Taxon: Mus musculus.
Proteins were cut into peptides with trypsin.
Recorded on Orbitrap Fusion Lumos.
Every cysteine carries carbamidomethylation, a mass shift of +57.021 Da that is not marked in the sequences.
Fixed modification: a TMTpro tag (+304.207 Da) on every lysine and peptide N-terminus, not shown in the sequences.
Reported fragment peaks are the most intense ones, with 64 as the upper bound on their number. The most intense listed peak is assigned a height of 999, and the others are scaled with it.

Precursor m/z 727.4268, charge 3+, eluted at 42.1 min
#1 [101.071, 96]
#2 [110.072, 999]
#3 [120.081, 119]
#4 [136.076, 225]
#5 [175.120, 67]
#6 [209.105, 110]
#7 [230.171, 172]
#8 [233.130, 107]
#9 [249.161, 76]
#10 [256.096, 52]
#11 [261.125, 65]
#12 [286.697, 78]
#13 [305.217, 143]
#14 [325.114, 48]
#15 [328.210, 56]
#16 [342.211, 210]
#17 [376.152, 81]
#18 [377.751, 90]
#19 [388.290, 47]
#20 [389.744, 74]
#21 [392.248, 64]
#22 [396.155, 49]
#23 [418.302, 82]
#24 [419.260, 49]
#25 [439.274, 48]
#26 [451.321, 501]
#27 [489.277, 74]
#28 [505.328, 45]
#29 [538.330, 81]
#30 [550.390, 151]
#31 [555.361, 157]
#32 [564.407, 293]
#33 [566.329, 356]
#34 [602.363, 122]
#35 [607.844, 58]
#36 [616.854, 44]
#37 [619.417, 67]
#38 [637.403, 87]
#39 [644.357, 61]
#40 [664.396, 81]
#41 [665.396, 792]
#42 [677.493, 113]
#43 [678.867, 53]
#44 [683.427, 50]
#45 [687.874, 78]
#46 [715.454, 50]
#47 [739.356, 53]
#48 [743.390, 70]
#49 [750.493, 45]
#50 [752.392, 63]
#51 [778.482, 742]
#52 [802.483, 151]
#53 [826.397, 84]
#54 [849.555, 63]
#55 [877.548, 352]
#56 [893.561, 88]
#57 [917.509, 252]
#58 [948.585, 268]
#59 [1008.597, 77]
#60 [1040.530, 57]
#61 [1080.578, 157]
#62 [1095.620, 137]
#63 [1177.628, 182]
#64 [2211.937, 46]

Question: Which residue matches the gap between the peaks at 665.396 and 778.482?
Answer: The two peaks differ by 113.086; this matches leucine or isoleucine (L/I), residue mass 113.084.

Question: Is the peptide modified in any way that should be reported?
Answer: No, none to report.

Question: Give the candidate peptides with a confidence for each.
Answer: GGFVLVAHSDSEILK 99%

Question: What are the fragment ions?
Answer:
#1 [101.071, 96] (?)
#2 [110.072, 999] (imm. H)
#3 [120.081, 119] (imm. F)
#4 [136.076, 225] (?)
#5 [175.120, 67] (?)
#6 [209.105, 110] (internal AH)
#7 [230.171, 172] (?)
#8 [233.130, 107] (?)
#9 [249.161, 76] (?)
#10 [256.096, 52] (?)
#11 [261.125, 65] (?)
#12 [286.697, 78] (?)
#13 [305.217, 143] (tag ion)
#14 [325.114, 48] (?)
#15 [328.210, 56] (?)
#16 [342.211, 210] (?)
#17 [376.152, 81] (?)
#18 [377.751, 90] (?)
#19 [388.290, 47] (?)
#20 [389.744, 74] (?)
#21 [392.248, 64] (?)
#22 [396.155, 49] (?)
#23 [418.302, 82] (?)
#24 [419.260, 49] (b2)
#25 [439.274, 48] (?)
#26 [451.321, 501] (y1)
#27 [489.277, 74] (?)
#28 [505.328, 45] (?)
#29 [538.330, 81] (a3)
#30 [550.390, 151] (?)
#31 [555.361, 157] (?)
#32 [564.407, 293] (y2)
#33 [566.329, 356] (b3)
#34 [602.363, 122] (?)
#35 [607.844, 58] (y8-H2O(2+))
#36 [616.854, 44] (y8(2+))
#37 [619.417, 67] (?)
#38 [637.403, 87] (a4)
#39 [644.357, 61] (b10(2+))
#40 [664.396, 81] (?)
#41 [665.396, 792] (b4)
#42 [677.493, 113] (y3)
#43 [678.867, 53] (b11-H2O(2+))
#44 [683.427, 50] (?)
#45 [687.874, 78] (b11(2+))
#46 [715.454, 50] (?)
#47 [739.356, 53] (?)
#48 [743.390, 70] (b12-H2O(2+))
#49 [750.493, 45] (?)
#50 [752.392, 63] (b12(2+))
#51 [778.482, 742] (b5)
#52 [802.483, 151] (?)
#53 [826.397, 84] (?)
#54 [849.555, 63] (a6)
#55 [877.548, 352] (b6)
#56 [893.561, 88] (y5)
#57 [917.509, 252] (?)
#58 [948.585, 268] (b7)
#59 [1008.597, 77] (y6)
#60 [1040.530, 57] (?)
#61 [1080.578, 157] (?)
#62 [1095.620, 137] (y7)
#63 [1177.628, 182] (?)
#64 [2211.937, 46] (?)

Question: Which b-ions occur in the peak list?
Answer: b2, b3, b4, b5, b6, b7, b10, b11 and b12.

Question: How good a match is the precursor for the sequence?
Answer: Against the calculated m/z of 727.4239, the error is +4.0 ppm.

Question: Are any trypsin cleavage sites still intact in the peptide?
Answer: Count: 0.